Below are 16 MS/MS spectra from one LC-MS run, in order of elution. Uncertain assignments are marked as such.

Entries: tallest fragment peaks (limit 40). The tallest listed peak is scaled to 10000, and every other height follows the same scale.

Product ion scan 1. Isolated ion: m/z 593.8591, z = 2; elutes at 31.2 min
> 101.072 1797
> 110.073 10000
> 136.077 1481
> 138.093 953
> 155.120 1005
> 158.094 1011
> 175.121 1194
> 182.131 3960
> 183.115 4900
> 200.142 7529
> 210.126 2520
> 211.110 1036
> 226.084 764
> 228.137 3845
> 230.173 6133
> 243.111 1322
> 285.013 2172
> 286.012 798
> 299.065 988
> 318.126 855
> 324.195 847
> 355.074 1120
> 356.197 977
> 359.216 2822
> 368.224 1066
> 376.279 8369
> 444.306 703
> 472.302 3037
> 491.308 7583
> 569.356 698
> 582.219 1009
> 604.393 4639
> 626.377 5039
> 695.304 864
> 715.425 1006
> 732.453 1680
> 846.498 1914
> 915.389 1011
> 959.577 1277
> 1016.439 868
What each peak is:
| m/z | ion |
|---|---|
| 376.279 | y1 |
| 491.308 | y2 |
| 200.142 | a2 |
| 230.173 | cleaved tag |
| 604.393 | y3 |
| 228.137 | b2 |
| 210.126 | b2-H2O |
| 846.498 | y5 |
| 101.072 | a1 |
| 732.453 | y4 |
| 243.111 | internal-NQ |
| 959.577 | y6 |
| 211.110 | b2-NH3 |
| 715.425 | y4-NH3 |
| 356.197 | internal-LNQ |
| 324.195 | b3-NH3 |
Plausible peptides:
- QVLNQIDK[TMT6plex] 99%
Modifications: a TMT 6/10/11-plex tag on K8
Theoretical neutral mass: 1185.6920 Da
Share of listed intensity explained: 52%

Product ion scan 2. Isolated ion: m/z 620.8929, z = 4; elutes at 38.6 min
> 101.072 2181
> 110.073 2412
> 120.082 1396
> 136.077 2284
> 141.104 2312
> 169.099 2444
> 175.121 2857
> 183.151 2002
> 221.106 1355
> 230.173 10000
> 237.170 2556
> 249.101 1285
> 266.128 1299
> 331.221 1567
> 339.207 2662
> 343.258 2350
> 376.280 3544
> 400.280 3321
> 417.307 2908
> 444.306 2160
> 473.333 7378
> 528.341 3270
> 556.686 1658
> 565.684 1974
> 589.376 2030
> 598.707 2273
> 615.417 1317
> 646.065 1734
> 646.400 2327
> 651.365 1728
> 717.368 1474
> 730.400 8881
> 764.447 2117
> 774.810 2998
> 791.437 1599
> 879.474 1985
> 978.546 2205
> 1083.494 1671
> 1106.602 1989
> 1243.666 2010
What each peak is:
| m/z | ion |
|---|---|
| 230.173 | cleaved tag |
| 473.333 | y2 |
| 376.280 | y1 |
| 339.207 | internal-PAVA |
| 237.170 | y2²⁺ |
| 646.400 | b14³⁺ M+1 |
| 598.707 | b12³⁺ |
| 444.306 | b2 |
| 565.684 | b11³⁺ |
| 646.065 | b14³⁺ |
| 331.221 | b1 |
Plausible peptides:
- [TMT6plex]-TIPITREEK[TMT6plex]PAVAAAPK[TMT6plex] as its M+1 isotope 85%
Modifications: a TMT 6/10/11-plex tag on the N-terminus, a TMT 6/10/11-plex tag on K9 and a TMT 6/10/11-plex tag on K17
Theoretical neutral mass: 2478.5142 Da
Share of listed intensity explained: 36%

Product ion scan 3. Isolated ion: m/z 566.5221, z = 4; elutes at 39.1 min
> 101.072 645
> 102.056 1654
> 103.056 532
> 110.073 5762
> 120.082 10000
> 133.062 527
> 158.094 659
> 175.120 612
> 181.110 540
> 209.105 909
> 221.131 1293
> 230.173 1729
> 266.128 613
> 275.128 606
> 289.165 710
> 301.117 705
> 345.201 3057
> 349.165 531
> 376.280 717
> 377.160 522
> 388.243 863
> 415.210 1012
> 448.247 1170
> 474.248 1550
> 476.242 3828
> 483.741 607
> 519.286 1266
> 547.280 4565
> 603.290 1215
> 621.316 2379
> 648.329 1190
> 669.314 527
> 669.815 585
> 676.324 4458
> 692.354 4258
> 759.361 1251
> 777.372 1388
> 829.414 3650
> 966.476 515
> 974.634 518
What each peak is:
| m/z | ion |
|---|---|
| 120.082 | F immonium |
| 110.073 | H immonium |
| 547.280 | b3 |
| 676.324 | b4 |
| 692.354 | y7 |
| 476.242 | b2 |
| 829.414 | y8 |
| 345.201 | b1 |
| 621.316 | y6 |
| 230.173 | cleaved tag |
| 102.056 | E immonium |
| 474.248 | y5 |
| 777.372 | b5 |
| 519.286 | a3 |
| 759.361 | b5-H2O |
| 603.290 | y12-NH3²⁺ |
| 648.329 | a4 |
| 448.247 | a2 |
| 415.210 | y8²⁺ |
| 209.105 | internal-AH |
| 289.165 | y3 |
| 301.117 | internal-DQG |
| 158.094 | y1-NH3 |
| 101.072 | Q immonium |
| 266.128 | internal-GAH |
| 175.120 | y1 |
| 483.741 | y9²⁺ |
| 275.128 | internal-HH |
| 669.815 | y13²⁺ M+1 |
| 181.110 | internal-AH-CO |
| 669.314 | y13²⁺ |
| 966.476 | y9 |
Plausible peptides:
- [TMT6plex]-DMAETFDQGAHHAFGQGGR as its M+2 isotope 99%
Modifications: a TMT 6/10/11-plex tag on the N-terminus
Theoretical neutral mass: 2260.0283 Da
Share of listed intensity explained: 92%

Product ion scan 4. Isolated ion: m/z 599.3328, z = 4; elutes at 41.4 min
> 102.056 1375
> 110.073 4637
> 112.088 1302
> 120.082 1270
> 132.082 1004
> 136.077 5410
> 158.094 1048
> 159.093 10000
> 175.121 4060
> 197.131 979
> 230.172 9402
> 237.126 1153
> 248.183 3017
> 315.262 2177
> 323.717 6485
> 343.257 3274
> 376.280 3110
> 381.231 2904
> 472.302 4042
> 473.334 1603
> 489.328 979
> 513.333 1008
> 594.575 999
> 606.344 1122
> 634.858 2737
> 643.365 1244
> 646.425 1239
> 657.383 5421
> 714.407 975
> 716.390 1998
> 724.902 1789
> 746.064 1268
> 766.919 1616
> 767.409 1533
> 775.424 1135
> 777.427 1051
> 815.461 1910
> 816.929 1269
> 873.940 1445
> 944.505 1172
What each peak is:
| m/z | ion |
|---|---|
| 159.093 | W immonium |
| 230.172 | cleaved tag |
| 323.717 | y3²⁺ |
| 657.383 | b4 |
| 136.077 | Y immonium |
| 175.121 | y1 |
| 472.302 | b2 |
| 343.257 | b1 |
| 381.231 | y4²⁺ |
| 634.858 | y9-NH3²⁺ |
| 315.262 | a1 |
| 716.390 | y10-NH3²⁺ |
| 724.902 | y10²⁺ |
| 766.919 | y11-NH3²⁺ |
| 873.940 | b13²⁺ |
| 102.056 | E immonium |
| 112.088 | R-NH3 immonium |
| 643.365 | y9²⁺ |
| 646.425 | y3 |
| 944.505 | b6 |
| 775.424 | y11²⁺ |
| 606.344 | y8-NH3²⁺ |
| 158.094 | y1-NH3 |
| 594.575 | precursor-NH3⁴⁺ |
| 197.131 | internal-PV |
Plausible peptides:
- [TMT6plex]-IEQGWTYGPVRDDNK[TMT6plex]R as its M+2 isotope 99%
Modifications: a TMT 6/10/11-plex tag on the N-terminus and a TMT 6/10/11-plex tag on K15
Theoretical neutral mass: 2391.2701 Da
Share of listed intensity explained: 74%

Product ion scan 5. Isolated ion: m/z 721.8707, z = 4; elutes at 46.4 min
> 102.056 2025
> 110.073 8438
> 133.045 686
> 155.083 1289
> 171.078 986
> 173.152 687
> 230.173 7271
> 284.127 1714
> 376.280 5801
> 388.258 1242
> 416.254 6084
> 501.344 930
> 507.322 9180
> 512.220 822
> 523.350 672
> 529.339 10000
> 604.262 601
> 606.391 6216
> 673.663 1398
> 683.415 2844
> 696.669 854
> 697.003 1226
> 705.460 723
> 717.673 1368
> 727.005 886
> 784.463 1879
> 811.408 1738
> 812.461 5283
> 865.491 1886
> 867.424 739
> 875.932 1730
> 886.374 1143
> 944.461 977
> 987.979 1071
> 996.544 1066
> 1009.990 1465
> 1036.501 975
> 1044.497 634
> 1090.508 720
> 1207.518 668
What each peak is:
| m/z | ion |
|---|---|
| 529.339 | b2 |
| 507.322 | y2 |
| 110.073 | H immonium |
| 230.173 | cleaved tag |
| 606.391 | y3 |
| 416.254 | b1 |
| 376.280 | y1 |
| 812.461 | b5 |
| 683.415 | b4 |
| 102.056 | E immonium |
| 865.491 | y5 |
| 784.463 | a5 |
| 811.408 | y11²⁺ |
| 875.932 | y12²⁺ |
| 284.127 | internal-PGE |
| 1009.990 | b15²⁺ |
| 673.663 | b15³⁺ |
| 155.083 | internal-PG |
| 388.258 | a1 |
| 987.979 | y14²⁺ |
| 996.544 | b7 |
| 944.461 | y13²⁺ |
| 1036.501 | y15²⁺ |
| 501.344 | a2 |
| 727.005 | b16³⁺ |
| 867.424 | y12-NH3²⁺ |
| 705.460 | y4 |
| 133.045 | C(cam) immonium |
Plausible peptides:
- [TMT6plex]-WLPGEPSHENNRQEDC[Carbamidomethyl]VVMK[TMT6plex] as its M+1 isotope 99%
Modifications: a TMT 6/10/11-plex tag on the N-terminus, carbamidomethylation on C16 and a TMT 6/10/11-plex tag on K20
Theoretical neutral mass: 2882.4209 Da
Share of listed intensity explained: 89%

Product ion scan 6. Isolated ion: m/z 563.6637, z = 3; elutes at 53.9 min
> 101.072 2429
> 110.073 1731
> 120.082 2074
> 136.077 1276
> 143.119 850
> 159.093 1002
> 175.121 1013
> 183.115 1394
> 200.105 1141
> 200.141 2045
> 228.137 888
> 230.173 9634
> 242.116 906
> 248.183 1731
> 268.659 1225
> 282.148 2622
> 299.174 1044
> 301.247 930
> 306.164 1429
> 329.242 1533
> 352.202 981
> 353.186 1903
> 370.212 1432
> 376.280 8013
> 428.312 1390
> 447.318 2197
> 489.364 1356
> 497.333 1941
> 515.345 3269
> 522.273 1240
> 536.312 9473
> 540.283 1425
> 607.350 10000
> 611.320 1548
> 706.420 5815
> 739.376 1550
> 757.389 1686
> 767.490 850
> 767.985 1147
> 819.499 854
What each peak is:
| m/z | ion |
|---|---|
| 607.350 | y3 |
| 230.173 | cleaved tag |
| 536.312 | y2 |
| 376.280 | y1 |
| 706.420 | y4 |
| 282.148 | b3-NH3 |
| 101.072 | a1 |
| 200.141 | a2 |
| 353.186 | b4-NH3 |
| 757.389 | b8 |
| 739.376 | b8-H2O |
| 611.320 | b7-H2O |
| 370.212 | b4 |
| 540.283 | b6-H2O |
| 268.659 | y2²⁺ |
| 200.105 | internal-AQ |
| 299.174 | b3 |
| 352.202 | b4-H2O |
| 228.137 | b2 |
| 819.499 | y5 |
Plausible peptides:
- QVAASTAQLLVAC[Carbamidomethyl]K[TMT6plex] 99%
Modifications: carbamidomethylation on C13 and a TMT 6/10/11-plex tag on K14
Theoretical neutral mass: 1687.9494 Da
Share of listed intensity explained: 69%

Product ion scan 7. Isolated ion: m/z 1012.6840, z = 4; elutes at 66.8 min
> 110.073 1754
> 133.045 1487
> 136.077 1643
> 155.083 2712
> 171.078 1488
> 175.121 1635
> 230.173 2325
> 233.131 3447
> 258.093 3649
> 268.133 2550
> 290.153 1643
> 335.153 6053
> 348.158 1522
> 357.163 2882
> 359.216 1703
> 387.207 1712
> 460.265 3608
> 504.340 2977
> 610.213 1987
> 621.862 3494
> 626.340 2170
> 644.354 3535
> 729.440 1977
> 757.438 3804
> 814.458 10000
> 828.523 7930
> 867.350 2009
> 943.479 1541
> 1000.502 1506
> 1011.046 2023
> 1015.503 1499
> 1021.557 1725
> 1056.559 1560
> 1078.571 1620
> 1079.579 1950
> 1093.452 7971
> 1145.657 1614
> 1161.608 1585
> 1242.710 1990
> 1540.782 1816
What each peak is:
| m/z | ion |
|---|---|
| 814.458 | b6 |
| 1093.452 | y9 |
| 335.153 | y2 |
| 757.438 | b5 |
| 258.093 | internal-PC[Carbamidomethyl] |
| 460.265 | b2 |
| 644.354 | b4 |
| 357.163 | internal-PC[Carbamidomethyl]V |
| 155.083 | internal-GP |
| 230.173 | cleaved tag |
| 626.340 | b4-H2O |
| 867.350 | y7 |
| 610.213 | y4 |
| 729.440 | a5 |
| 110.073 | H immonium |
| 359.216 | b1 |
| 136.077 | Y immonium |
| 175.121 | y1 |
| 1161.608 | b9 |
| 1056.559 | b8-H2O |
| 348.158 | internal-PYS |
| 133.045 | C(cam) immonium |
Plausible peptides:
- [TMT6plex]-ETPSLGPYSPC[Carbamidomethyl]VLC[Carbamidomethyl]TC[Carbamidomethyl]N[Deamidated]GHSETC[Carbamidomethyl]DPETGVC[Carbamidomethyl]DC[Carbamidomethyl]R as its M+2 isotope 85%
- [TMT6plex]-ETPSLGPYSPC[Carbamidomethyl]VLC[Carbamidomethyl]TC[Carbamidomethyl]NGHSETC[Carbamidomethyl]DPETGVC[Carbamidomethyl]DC[Carbamidomethyl]R as its M+3 isotope 5%
The 1 Da shift has two readings: isotope or deamidation.
Modifications: a TMT 6/10/11-plex tag on the N-terminus, carbamidomethylation on C11, carbamidomethylation on C14, carbamidomethylation on C16, deamidation on N17, carbamidomethylation on C23, carbamidomethylation on C30 and carbamidomethylation on C32
Theoretical neutral mass: 4044.6566 Da
Share of listed intensity explained: 61%

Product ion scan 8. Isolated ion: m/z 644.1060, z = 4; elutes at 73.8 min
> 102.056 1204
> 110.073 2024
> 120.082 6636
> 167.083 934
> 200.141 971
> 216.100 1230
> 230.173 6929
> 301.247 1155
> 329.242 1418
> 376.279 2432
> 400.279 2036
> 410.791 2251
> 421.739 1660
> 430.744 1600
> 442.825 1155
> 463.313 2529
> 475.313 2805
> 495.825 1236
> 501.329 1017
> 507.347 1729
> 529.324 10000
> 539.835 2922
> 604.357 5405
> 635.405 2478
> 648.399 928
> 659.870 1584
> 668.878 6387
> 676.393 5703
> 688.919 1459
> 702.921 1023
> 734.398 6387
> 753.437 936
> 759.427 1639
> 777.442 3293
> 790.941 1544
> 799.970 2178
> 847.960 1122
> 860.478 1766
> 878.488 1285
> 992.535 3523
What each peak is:
| m/z | ion |
|---|---|
| 529.324 | b3 |
| 230.173 | cleaved tag |
| 120.082 | F immonium |
| 668.878 | y7²⁺ |
| 734.398 | y8²⁺ |
| 676.393 | b4 |
| 604.357 | y6²⁺ |
| 992.535 | b7 |
| 777.442 | b5 |
| 539.835 | y5²⁺ |
| 475.313 | y4²⁺ |
| 463.313 | y2 |
| 376.279 | y1 |
| 410.791 | y3²⁺ |
| 400.279 | b2 |
| 860.478 | b6-H2O |
| 759.427 | b5-H2O |
| 659.870 | y7-H2O²⁺ |
| 790.941 | y9²⁺ |
| 329.242 | b1 |
| 878.488 | b6 |
| 216.100 | internal-TN |
| 102.056 | E immonium |
| 301.247 | a1 |
| 847.960 | y10²⁺ |
| 501.329 | a3 |
| 648.399 | a4 |
Plausible peptides:
- [TMT6plex]-VAEFTTNLMEEEEK[TMT6plex]SK[TMT6plex] as its M+1 isotope 99%
Modifications: a TMT 6/10/11-plex tag on the N-terminus, a TMT 6/10/11-plex tag on K14 and a TMT 6/10/11-plex tag on K16
Theoretical neutral mass: 2571.3711 Da
Share of listed intensity explained: 81%

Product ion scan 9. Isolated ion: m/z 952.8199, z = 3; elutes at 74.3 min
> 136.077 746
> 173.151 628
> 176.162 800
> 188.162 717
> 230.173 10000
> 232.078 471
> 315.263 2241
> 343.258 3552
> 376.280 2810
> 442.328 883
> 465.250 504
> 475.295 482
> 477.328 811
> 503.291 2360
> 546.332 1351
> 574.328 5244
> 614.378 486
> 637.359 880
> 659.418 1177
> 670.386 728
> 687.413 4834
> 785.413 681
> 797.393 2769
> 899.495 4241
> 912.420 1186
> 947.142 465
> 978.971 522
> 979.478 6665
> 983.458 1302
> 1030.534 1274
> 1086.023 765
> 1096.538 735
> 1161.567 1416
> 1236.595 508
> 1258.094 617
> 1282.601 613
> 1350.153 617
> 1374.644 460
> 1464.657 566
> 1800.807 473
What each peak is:
| m/z | ion |
|---|---|
| 230.173 | cleaved tag |
| 979.478 | y14²⁺ |
| 574.328 | b3 |
| 687.413 | b4 |
| 899.495 | b6 |
| 343.258 | b1 |
| 376.280 | y1 |
| 797.393 | y4 |
| 503.291 | b2 |
| 315.263 | a1 |
| 546.332 | a3 |
| 983.458 | y6 |
| 1030.534 | b16²⁺ |
| 912.420 | y5 |
| 659.418 | a4 |
| 637.359 | y3 |
| 477.328 | y2 |
| 136.077 | Y immonium |
| 1096.538 | y7 |
| 1282.601 | y9 |
| 475.295 | a2 |
| 232.078 | internal-C[Carbamidomethyl]A |
| 947.142 | precursor-NH3³⁺ |
Plausible peptides:
- [TMT6plex]-LC[Carbamidomethyl]AIPN[Deamidated]LRENYGELADC[Carbamidomethyl]C[Carbamidomethyl]TK[TMT6plex] 99%
Modifications: a TMT 6/10/11-plex tag on the N-terminus, carbamidomethylation on C2, deamidation on N6, carbamidomethylation on C17, carbamidomethylation on C18 and a TMT 6/10/11-plex tag on K20
Theoretical neutral mass: 2855.4022 Da
Share of listed intensity explained: 83%

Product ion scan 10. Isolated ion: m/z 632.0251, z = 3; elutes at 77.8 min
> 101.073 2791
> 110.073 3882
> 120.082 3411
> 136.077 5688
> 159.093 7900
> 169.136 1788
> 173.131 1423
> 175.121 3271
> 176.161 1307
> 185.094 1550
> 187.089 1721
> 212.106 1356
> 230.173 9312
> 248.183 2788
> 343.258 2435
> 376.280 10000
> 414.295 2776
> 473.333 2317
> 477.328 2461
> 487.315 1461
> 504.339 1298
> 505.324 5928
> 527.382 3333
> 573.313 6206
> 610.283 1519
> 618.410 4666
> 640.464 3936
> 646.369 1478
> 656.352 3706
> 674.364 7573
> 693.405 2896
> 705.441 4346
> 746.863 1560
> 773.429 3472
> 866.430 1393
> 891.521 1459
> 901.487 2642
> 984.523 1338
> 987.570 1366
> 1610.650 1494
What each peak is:
| m/z | ion |
|---|---|
| 376.280 | y1 |
| 230.173 | cleaved tag |
| 159.093 | W immonium |
| 674.364 | b4 |
| 573.313 | b3 |
| 505.324 | y2 |
| 618.410 | y3 |
| 705.441 | y4 |
| 656.352 | b4-H2O |
| 773.429 | b5 |
| 101.073 | Q immonium |
| 901.487 | b6 |
| 646.369 | a4 |
| 487.315 | y2-H2O |
| 891.521 | y5 |
| 984.523 | b7-H2O |
Plausible peptides:
- [TMT6plex]-DLDTVQTWSLEK[TMT6plex] as its M+1 isotope 98%
Modifications: a TMT 6/10/11-plex tag on the N-terminus and a TMT 6/10/11-plex tag on K12
Theoretical neutral mass: 1892.0297 Da
Share of listed intensity explained: 57%

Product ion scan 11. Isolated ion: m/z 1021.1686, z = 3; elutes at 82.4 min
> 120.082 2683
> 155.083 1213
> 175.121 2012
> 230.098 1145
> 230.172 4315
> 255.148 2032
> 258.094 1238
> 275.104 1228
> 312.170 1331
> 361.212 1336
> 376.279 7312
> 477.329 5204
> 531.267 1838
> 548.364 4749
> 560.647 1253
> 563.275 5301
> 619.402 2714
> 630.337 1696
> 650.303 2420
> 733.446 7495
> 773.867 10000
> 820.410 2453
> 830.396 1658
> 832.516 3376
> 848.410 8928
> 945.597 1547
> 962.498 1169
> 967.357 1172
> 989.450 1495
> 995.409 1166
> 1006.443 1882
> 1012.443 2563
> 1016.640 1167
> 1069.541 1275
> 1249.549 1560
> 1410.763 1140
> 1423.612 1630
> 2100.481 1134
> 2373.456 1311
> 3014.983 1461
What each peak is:
| m/z | ion |
|---|---|
| 848.410 | b6 |
| 733.446 | y5 |
| 376.279 | y1 |
| 563.275 | b3 |
| 477.329 | y2 |
| 548.364 | y3 |
| 230.172 | cleaved tag |
| 832.516 | y6 |
| 619.402 | y4 |
| 120.082 | F immonium |
| 820.410 | a6 |
| 650.303 | b4 |
| 830.396 | b6-H2O |
| 1423.612 | b12 |
| 1249.549 | b10 |
| 945.597 | y7 |
| 361.212 | b1 |
| 258.094 | internal-PC[Carbamidomethyl] |
| 1016.640 | y8 |
| 230.098 | internal-PC[Carbamidomethyl]-CO |
Plausible peptides:
- [TMT6plex]-MSDSPTPC[Carbamidomethyl]SGSSFEDTEALVNAATK[TMT6plex] as its M+1 isotope 99%
Modifications: a TMT 6/10/11-plex tag on the N-terminus, carbamidomethylation on C8 and a TMT 6/10/11-plex tag on K25
Theoretical neutral mass: 3059.4469 Da
Share of listed intensity explained: 64%

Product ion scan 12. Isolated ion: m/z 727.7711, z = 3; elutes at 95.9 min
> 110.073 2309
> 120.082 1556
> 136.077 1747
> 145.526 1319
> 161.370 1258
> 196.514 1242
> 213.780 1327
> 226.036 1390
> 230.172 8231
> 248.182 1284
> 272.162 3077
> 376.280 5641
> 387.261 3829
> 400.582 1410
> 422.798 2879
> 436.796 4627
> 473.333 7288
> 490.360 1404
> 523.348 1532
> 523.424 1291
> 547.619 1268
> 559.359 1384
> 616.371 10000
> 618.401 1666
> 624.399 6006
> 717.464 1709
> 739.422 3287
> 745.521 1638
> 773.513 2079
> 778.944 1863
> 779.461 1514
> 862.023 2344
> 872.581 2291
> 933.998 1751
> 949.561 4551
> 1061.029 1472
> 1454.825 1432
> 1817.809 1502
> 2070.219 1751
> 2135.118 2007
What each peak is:
| m/z | ion |
|---|---|
| 616.371 | b6²⁺ |
| 230.172 | cleaved tag |
| 624.399 | y3 |
| 376.280 | y1 |
| 436.796 | b3²⁺ |
| 949.561 | y6 |
| 387.261 | b2²⁺ |
| 739.422 | y4 |
| 872.581 | b3 |
| 773.513 | b2 |
| 778.944 | b9²⁺ |
| 745.521 | a2 |
| 120.082 | F immonium |
| 523.348 | y2 |
Plausible peptides:
- [TMT6plex]-WK[TMT6plex]VPFDPLDTFK[TMT6plex] as its M+1 isotope 99%
Modifications: a TMT 6/10/11-plex tag on the N-terminus, a TMT 6/10/11-plex tag on K2 and a TMT 6/10/11-plex tag on K12
Theoretical neutral mass: 2179.2650 Da
Share of listed intensity explained: 54%

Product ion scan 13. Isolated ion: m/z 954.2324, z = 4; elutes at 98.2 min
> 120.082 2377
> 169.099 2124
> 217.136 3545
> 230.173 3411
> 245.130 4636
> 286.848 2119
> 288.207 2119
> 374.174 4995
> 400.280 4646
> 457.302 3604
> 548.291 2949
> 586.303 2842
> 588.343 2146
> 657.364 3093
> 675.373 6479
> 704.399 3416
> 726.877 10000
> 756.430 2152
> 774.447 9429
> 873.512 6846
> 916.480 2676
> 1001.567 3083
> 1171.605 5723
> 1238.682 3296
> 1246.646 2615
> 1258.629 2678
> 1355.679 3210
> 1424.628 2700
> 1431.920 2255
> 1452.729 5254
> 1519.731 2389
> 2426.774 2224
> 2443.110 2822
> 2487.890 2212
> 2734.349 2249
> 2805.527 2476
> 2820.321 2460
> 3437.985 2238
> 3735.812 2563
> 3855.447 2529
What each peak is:
| m/z | ion |
|---|---|
| 726.877 | y14²⁺ |
| 774.447 | b5 |
| 873.512 | b6 |
| 675.373 | b4 |
| 1171.605 | y11 |
| 1452.729 | y14 |
| 374.174 | internal-PFE |
| 245.130 | internal-PF |
| 457.302 | b2 |
| 217.136 | internal-PF-CO |
| 704.399 | y6 |
| 230.173 | cleaved tag |
| 1355.679 | y13 |
| 657.364 | b4-H2O |
| 1001.567 | b7 |
| 586.303 | y11²⁺ |
| 1258.629 | y12 |
| 916.480 | y8 |
| 120.082 | F immonium |
| 756.430 | b5-H2O |
| 588.343 | b3 |
| 169.099 | internal-PA |
| 288.207 | y2 |
Plausible peptides:
- [TMT6plex]-QVMSVVQDEESGLPFEAGVEPPSPASPDSVTELR as its M+1 isotope 85%
- [TMT6plex]-QVMSVVQ[Deamidated]DEESGLPFEAGVEPPSPASPDSVTELR 5%
The 1 Da shift has two readings: isotope or deamidation.
Modifications: a TMT 6/10/11-plex tag on the N-terminus
Theoretical neutral mass: 3811.8665 Da
Share of listed intensity explained: 68%

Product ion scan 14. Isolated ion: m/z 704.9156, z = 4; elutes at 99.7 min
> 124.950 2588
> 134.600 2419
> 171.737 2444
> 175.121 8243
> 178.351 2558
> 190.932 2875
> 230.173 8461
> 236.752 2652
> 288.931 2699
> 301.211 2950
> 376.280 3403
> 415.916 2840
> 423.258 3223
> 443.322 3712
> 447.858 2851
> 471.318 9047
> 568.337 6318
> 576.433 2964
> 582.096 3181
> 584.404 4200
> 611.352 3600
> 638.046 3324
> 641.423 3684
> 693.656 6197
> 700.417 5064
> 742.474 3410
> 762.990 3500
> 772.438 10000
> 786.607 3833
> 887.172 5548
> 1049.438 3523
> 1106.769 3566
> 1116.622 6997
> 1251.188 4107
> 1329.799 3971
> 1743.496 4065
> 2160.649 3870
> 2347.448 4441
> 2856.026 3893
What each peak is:
| m/z | ion |
|---|---|
| 471.318 | b3 |
| 230.173 | cleaved tag |
| 175.121 | y1 |
| 1116.622 | y17²⁺ |
| 568.337 | y12³⁺ |
| 700.417 | precursor-NH3⁴⁺ |
| 584.404 | b4 |
| 443.322 | a3 |
| 641.423 | b5 |
| 611.352 | y13³⁺ |
| 742.474 | b6 |
| 301.211 | b1 |
Plausible peptides:
- [TMT6plex]-AGLLGTLEEMRDEK[TMT6plex]LAQLITR as its M+1 isotope 90%
Modifications: a TMT 6/10/11-plex tag on the N-terminus and a TMT 6/10/11-plex tag on K14
Theoretical neutral mass: 2814.6043 Da
Share of listed intensity explained: 40%

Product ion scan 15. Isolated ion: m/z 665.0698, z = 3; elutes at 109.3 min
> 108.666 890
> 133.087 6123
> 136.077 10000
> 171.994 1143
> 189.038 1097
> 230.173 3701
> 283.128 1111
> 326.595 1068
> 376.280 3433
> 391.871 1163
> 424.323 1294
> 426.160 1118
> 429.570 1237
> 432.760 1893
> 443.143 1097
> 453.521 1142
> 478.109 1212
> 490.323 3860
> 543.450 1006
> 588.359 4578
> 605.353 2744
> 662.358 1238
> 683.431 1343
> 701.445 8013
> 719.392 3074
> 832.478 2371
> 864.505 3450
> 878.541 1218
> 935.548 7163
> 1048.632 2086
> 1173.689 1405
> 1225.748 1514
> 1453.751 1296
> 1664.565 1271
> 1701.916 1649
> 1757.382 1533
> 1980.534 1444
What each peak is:
| m/z | ion |
|---|---|
| 136.077 | Y immonium |
| 701.445 | b5 |
| 935.548 | b7 |
| 588.359 | b4 |
| 490.323 | y2 |
| 230.173 | cleaved tag |
| 864.505 | b6 |
| 376.280 | y1 |
| 719.392 | y4 |
| 605.353 | y3 |
| 832.478 | y5 |
| 1048.632 | b8 |
| 683.431 | b5-H2O |
Plausible peptides:
- [TMT6plex]-GLTSLYALILNN[Deamidated]NK[TMT6plex] 98%
Modifications: a TMT 6/10/11-plex tag on the N-terminus, deamidation on N12 and a TMT 6/10/11-plex tag on K14
Theoretical neutral mass: 1992.1661 Da
Share of listed intensity explained: 61%

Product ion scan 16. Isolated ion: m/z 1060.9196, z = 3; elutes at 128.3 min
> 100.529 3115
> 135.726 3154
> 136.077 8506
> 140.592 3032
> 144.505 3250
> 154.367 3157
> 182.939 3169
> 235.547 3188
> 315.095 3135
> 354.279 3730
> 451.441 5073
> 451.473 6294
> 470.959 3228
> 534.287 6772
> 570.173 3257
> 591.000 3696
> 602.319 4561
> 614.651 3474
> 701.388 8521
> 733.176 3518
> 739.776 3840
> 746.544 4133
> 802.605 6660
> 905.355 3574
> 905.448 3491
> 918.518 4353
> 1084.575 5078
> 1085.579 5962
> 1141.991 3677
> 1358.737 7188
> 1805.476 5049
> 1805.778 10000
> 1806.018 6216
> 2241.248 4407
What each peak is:
| m/z | ion |
|---|---|
| 701.388 | b4 |
| 136.077 | Y immonium |
| 1358.737 | y11 |
| 1085.579 | b9 M+1 |
| 1084.575 | b9 |
| 602.319 | b3 |
| 918.518 | y7 |
Plausible peptides:
- [TMT6plex]-WDAVPGATGYLILYAPLTEGLAGDEK[TMT6plex] as its M+2 isotope 60%

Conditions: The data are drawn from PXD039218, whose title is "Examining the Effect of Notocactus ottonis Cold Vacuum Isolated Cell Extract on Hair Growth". The sample: organism: Mus musculus; material: skin; treatment: vehicle (propylene glycol, ethanol, water); time: 1 week; fraction: 4. The proteins had been digested by trypsin. Fragmentation: HCD; instrument: Q Exactive.